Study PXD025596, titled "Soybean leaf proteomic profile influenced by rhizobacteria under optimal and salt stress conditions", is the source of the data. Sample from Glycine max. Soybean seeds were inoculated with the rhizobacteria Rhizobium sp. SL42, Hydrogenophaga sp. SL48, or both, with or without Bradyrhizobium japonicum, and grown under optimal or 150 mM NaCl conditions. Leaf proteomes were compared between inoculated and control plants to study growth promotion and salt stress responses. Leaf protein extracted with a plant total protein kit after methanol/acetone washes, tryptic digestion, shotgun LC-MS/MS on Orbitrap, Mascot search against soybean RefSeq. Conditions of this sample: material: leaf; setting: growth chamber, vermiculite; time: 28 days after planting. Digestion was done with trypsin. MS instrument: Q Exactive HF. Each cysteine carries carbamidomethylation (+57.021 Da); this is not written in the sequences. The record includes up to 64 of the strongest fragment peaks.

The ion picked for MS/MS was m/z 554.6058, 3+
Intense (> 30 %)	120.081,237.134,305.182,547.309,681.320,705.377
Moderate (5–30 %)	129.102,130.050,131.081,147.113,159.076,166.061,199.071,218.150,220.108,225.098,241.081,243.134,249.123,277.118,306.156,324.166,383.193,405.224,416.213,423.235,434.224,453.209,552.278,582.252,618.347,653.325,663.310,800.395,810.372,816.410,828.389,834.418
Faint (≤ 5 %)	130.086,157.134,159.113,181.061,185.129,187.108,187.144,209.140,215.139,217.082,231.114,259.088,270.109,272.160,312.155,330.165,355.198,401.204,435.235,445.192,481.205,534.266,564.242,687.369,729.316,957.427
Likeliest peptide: VHSVEEFESALESAK [99%]
Modified residues: none
Molecular formula: C72H112N18O27
Monoisotopic mass: 1660.7944 Da
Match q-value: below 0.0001
Order not fixed by the main ion series: V1-H2
Peak identities:
m/z 120.081: immonium F
m/z 129.102: y1-H2O
m/z 130.086: y1-NH3
m/z 131.081: SA-CO internal
m/z 147.113: y1
m/z 157.134: AL-CO internal
m/z 159.076: SA internal
m/z 159.113: SV-CO internal
m/z 185.129: AL internal
m/z 187.108: SV internal
m/z 199.071: ES-H2O internal
m/z 209.140: a2
m/z 215.139: LE-CO internal
m/z 217.082: ES internal
m/z 218.150: y2
m/z 225.098: HS internal
m/z 237.134: b2
m/z 243.134: LE internal
m/z 249.123: EF-CO internal
m/z 272.160: SAL internal
m/z 277.118: EF internal
m/z 305.182: y3
m/z 306.156: b3-H2O
m/z 312.155: LES-H2O internal
m/z 324.166: b3
m/z 330.165: LES internal
m/z 401.204: ESAL internal
m/z 405.224: b4-H2O
m/z 416.213: y4-H2O
m/z 423.235: b4
m/z 434.224: y4
m/z 445.192: SVEE internal
m/z 453.209: HSVE internal
m/z 534.266: b5-H2O
m/z 547.309: y5
m/z 552.278: b5
m/z 618.347: y6
m/z 653.325: a6
m/z 663.310: b6-H2O
m/z 681.320: b6
m/z 687.369: y7-H2O
m/z 705.377: y7
m/z 800.395: a7
m/z 810.372: b7-H2O
m/z 816.410: y8-H2O
m/z 828.389: b7
m/z 834.418: y8
m/z 957.427: b8